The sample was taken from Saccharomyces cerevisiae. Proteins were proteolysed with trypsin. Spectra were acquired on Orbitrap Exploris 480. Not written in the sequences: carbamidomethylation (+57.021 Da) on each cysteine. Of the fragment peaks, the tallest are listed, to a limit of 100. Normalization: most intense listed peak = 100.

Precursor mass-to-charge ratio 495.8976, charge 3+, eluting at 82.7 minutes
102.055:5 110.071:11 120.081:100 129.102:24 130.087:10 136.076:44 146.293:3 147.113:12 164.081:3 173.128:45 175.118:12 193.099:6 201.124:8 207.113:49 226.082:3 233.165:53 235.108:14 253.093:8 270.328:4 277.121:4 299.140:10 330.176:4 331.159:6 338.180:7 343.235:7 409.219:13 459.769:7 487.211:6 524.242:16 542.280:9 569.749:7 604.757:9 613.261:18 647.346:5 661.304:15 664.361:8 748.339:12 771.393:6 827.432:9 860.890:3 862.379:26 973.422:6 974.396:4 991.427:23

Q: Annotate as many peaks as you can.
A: 175.118 is y(1), 338.180 is y(2), 409.219 is y(3), 524.242 is y(4), 661.304 is y(5), 331.159 is y(5)(2+), 748.339 is y(6), 862.379 is y(7), 991.427 is y(8), 569.749 is y(9)(2+), 613.261 is y(10)(2+), 973.422 is y(8)-H2O, 974.396 is y(8)-NH3, 487.211 is y(8)-H2O(2+), 604.757 is y(10)-NH3(2+), 330.176 is b(3)-H2O, 233.165 is a(2), 173.128 is int(IS-CO), 201.124 is int(IS), 207.113 is int(SF-CO), 235.108 is int(SF), 253.093 is int(HD), 102.055 is imm. E, 110.071 is imm. H, 120.081 is imm. F, 136.076 is imm. Y

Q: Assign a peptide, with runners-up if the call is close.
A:
1. FISFENSHDAYR	very strong

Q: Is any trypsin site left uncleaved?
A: No site was missed.

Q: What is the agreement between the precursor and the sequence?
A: Calc. m/z 495.8968, error +1.7 ppm.

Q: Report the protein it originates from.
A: Protein PET54 (PET54, P10834), residues 241 to 252.